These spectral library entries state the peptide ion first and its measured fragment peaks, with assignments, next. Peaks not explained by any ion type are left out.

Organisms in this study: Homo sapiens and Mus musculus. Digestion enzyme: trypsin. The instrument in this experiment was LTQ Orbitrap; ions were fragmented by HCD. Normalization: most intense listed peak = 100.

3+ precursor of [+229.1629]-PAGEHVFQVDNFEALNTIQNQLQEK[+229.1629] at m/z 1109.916
110.071 21 imm. H
120.081 18 imm. F
216.098 10 int. NT
230.170 58 intact tag
243.109 13 int. QN
276.134 19 int. FQ
361.196 100 b(5)++
376.277 49 y(1)
410.730 52 b(6)++
484.264 24 b(7)++
505.320 38 y(2)
548.294 48 b(8)++
556.331 13 a(4)
584.326 80 b(4)
597.828 13 b(9)++
598.330 14 b(9)++ M+1
616.352 10 y(3)-NH3
633.378 39 y(3)
655.342 23 b(10)++
655.843 28 b(10)++ M+1
693.390 24 a(5)
712.363 17 b(11)++
712.864 26 b(11)++ M+1
721.385 98 b(5)
746.463 30 y(4)
785.897 10 b(12)++
786.399 17 b(12)++ M+1
792.458 16 a(6)
820.453 60 b(6)
874.522 11 y(5)
967.522 28 b(7)
988.565 18 y(6)
1095.579 18 b(8)
1099.599 11 y(7)-NH3
1116.622 13 y(7)
Estimated confidence: very high

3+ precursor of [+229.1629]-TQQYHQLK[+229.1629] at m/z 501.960
110.071 81 imm. H
136.075 44 imm. Y
230.170 44 intact tag
266.124 7 int. HQ
273.134 6 int. YH-CO
301.129 5 int. YH
331.217 20 b(1)
376.275 59 y(1)
431.281 7 a(2)
441.265 5 b(2)-H2O
444.231 6 b(5)++
459.276 53 b(2)
489.359 56 y(2)
508.261 5 b(6)++
559.339 31 a(3)
587.334 100 b(3)
599.406 6 y(3)-H2O
600.391 24 y(3)-NH3
617.417 36 y(3)
722.402 35 a(4)
750.396 47 b(4)
754.476 10 y(4)
859.461 5 a(5)
887.455 5 b(5)
Estimated confidence: very high

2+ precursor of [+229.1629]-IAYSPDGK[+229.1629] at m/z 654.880
136.076 6 imm. Y
230.170 100 intact tag
315.259 25 a(1)
343.254 29 b(1)
376.276 9 y(1)
386.296 5 a(2)
414.291 30 b(2)
433.297 47 y(2)
548.324 3 y(3)
549.359 8 a(3)
577.354 18 b(3)
636.391 5 a(4)
645.376 27 y(4)
664.386 13 b(4)
714.398 3 y(5)-H2O
732.408 14 y(5)
876.465 9 b(6)
895.470 8 y(6)
966.508 13 y(7)
Estimated confidence: very high

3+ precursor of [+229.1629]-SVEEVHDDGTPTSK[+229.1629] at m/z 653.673
110.071 63 imm. H
230.170 44 intact tag
237.134 4 int. VH
253.093 14 int. HD
317.202 10 b(1)
368.120 7 int. HDD
376.275 18 y(1)
388.275 4 a(2)
416.270 9 b(2)
455.745 6 b(6)++
463.307 22 y(2)
513.258 7 b(7)++
517.317 6 a(3)
545.312 32 b(3)
564.354 21 y(3)
570.771 9 b(8)++
599.282 5 b(9)++
646.359 21 a(4)
661.407 54 y(4)
674.354 100 b(4)
745.428 14 y(5)-NH3
773.422 46 b(5)
819.472 7 y(6)
934.502 4 y(7)
1049.530 4 y(8)
Estimated confidence: very high

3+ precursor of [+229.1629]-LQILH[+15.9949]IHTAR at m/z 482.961
110.071 32 imm. H
158.092 7 y(1)-NH3
175.119 26 y(1)
230.170 50 intact tag
233.629 10 y(4)-H2O++
242.635 19 y(4)++
246.156 12 y(2)
251.150 8 int. IH
315.259 12 a(1)
343.254 37 b(1)
347.203 37 y(3)
443.318 9 a(2)
471.313 100 b(2)
556.401 16 a(3)
584.396 39 b(3)
597.346 17 y(5)
697.479 10 b(4)
733.372 16 y(6)-NH3
750.399 16 y(6)
850.533 22 b(5)
863.481 16 y(7)
Estimated confidence: high

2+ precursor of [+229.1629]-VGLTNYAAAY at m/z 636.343
115.087 2 int. AA-CO
136.076 61 imm. Y
143.081 4 int. AA
182.081 18 y(1)
198.087 2 int. TN-H2O
216.098 2 int. TN
230.170 6 intact tag
235.107 2 y(2)-H2O
253.118 6 y(2)
301.243 2 a(1)
329.239 3 b(1)
386.260 6 b(2)
471.349 3 a(3)
499.344 17 b(3)
582.381 7 b(4)-H2O
600.391 12 b(4)
686.439 6 a(5)
696.423 5 b(5)-H2O
714.434 100 b(5)
849.502 10 a(6)
877.497 21 b(6)
920.539 2 a(7)
948.534 10 b(7)
1019.571 3 b(8)
Estimated confidence: very high